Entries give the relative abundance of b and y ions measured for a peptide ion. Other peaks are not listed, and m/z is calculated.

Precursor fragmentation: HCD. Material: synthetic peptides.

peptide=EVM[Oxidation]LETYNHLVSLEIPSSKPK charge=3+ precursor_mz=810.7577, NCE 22
229.118 7 b2
322.192 14 y6²⁺
376.154 14 b3
543.314 7 y10²⁺
643.377 100 y6
673.326 14 b11²⁺
756.461 14 y7
773.385 7 b13²⁺
837.906 21 b14²⁺
856.473 14 y15²⁺
885.504 21 y8
906.996 50 y16²⁺
971.518 50 y17²⁺
1028.060 43 y18²⁺
1085.620 21 y10
1101.577 36 y19²⁺

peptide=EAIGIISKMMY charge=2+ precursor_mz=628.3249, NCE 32
182.081 46 y1
201.087 100 b2
313.122 19 y2
314.171 13 b3
371.193 36 b4
386.690 2 y6²⁺
444.162 8 y3
484.277 19 b5
572.257 27 y4
597.361 6 b6
659.289 50 y5
684.393 3 b7
772.373 53 y6
812.488 5 b8
885.457 7 y7
942.479 32 y8
943.528 26 b9
1055.563 5 y9
1074.569 4 b10

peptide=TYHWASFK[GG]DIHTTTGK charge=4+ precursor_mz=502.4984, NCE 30
147.113 38 y1
204.134 36 y2
265.118 18 b2
294.632 8 b4²⁺
305.182 28 y3
322.672 55 y6²⁺
330.150 6 b5²⁺
372.200 4 y9³⁺
373.666 8 b6²⁺
379.214 92 y7²⁺
402.177 76 b3
406.230 33 y4
421.223 14 y10³⁺
436.727 41 y8²⁺
450.233 7 y11³⁺
507.277 100 y5
557.796 94 y9²⁺
581.625 94 y14³⁺
588.257 34 b4
625.783 10 b9²⁺
631.330 54 y10²⁺
635.980 39 y15³⁺
644.336 48 y6
659.294 33 b5
674.846 55 y11²⁺
710.365 38 y12²⁺
746.326 29 b6
757.420 18 y7
803.405 33 y13²⁺
872.447 32 y8
893.394 10 b7
1114.585 5 y9

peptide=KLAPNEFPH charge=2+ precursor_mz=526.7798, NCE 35
156.077 44 y1
242.186 8 b2
253.130 100 y2
313.223 19 b3
327.184 1 b6²⁺
370.672 17 y6²⁺
400.198 11 y3
406.190 5 y7²⁺
524.319 2 b5
529.241 4 y4
643.283 6 y5
653.362 8 b6
740.336 32 y6
800.430 10 b7
811.373 21 y7
897.483 2 b8
924.457 7 y8

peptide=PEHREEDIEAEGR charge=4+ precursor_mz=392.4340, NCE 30
175.119 11 y1
216.614 2 y4²⁺
227.103 8 b2
232.140 30 y2
298.463 3 b7³⁺
325.156 2 b5²⁺
361.183 24 y3
364.162 1 b3
389.678 6 b6²⁺
432.220 33 y4
447.191 100 b7²⁺
503.733 10 b8²⁺
561.263 3 y5
568.254 6 b9²⁺
778.348 2 b6
893.375 15 b7
1006.459 2 b8

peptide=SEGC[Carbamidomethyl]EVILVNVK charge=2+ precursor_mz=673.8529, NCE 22
147.113 10 y1
217.082 58 b2
246.181 9 y2
274.103 12 b3
360.224 66 y3
434.134 19 b4
459.293 41 y4
537.305 12 y9²⁺
563.177 21 b5
565.816 24 y10²⁺
572.377 68 y5
630.337 4 y11²⁺
662.245 34 b6
685.461 100 y6
775.329 25 b7
784.529 58 y7
888.413 19 b8
913.572 56 y8
987.482 27 b9
1073.602 13 y9
1101.525 2 b10
1130.624 90 y10
1200.593 7 b11